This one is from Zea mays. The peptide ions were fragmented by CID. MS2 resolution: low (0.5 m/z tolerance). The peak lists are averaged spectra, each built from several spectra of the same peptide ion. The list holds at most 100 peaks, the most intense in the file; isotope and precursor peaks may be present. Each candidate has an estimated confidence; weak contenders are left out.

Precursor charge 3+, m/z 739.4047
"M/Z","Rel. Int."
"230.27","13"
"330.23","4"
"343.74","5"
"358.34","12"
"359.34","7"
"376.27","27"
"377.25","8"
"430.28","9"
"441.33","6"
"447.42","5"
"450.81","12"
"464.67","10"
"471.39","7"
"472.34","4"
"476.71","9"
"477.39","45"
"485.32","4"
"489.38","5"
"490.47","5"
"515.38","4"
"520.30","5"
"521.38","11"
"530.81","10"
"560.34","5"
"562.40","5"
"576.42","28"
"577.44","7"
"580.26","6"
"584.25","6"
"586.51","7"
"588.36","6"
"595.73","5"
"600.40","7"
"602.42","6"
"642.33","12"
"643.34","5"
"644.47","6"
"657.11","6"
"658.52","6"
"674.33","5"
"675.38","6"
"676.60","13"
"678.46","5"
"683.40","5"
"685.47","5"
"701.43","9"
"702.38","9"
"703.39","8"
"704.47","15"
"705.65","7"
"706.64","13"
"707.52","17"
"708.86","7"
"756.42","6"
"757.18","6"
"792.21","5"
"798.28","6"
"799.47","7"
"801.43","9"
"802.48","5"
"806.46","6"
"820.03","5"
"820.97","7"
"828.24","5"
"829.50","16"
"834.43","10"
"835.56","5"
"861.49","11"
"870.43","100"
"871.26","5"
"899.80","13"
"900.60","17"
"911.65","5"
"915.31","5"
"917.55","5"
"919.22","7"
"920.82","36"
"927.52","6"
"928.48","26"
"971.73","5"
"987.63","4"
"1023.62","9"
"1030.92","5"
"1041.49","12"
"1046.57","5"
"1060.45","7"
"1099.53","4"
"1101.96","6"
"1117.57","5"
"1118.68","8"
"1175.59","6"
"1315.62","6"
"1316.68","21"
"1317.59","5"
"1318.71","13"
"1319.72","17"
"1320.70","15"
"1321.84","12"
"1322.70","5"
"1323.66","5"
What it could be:
* (+229.16)-AVADGADVIDC(+57.02)PVQVTK(+229.16): high
Mods: a TMT 6/10/11-plex tag on the N-terminus, carbamidomethylation on C11 and a TMT 6/10/11-plex tag on K17
Explained intensity: 51%
Backbone bonds with an ion: 12 of 16
Order not fixed by the main ion series: A1-A3, G5-D7
Ions assigned:
376.27,y1
477.39,y2
576.42,y3
704.47,y4
900.60,y6
450.81,y6 2+
530.81,y7 2+
1175.59,y8
588.36,y8 2+
471.39,b3
586.51,b4
829.50,b7
928.48,b8
464.67,b8 2+
1041.49,b9
521.38,b9 2+
1316.68,b11
707.52,b12 2+
820.97,b14 2+
870.43,b15 2+
920.82,b16 2+
358.34,y1-H2O
1023.62,b9-H2O
861.49,b15-H2O 2+
801.43,a7
377.25,y1 13C
577.44,y3 13C
705.65,y4 13C
1317.59,b11 13C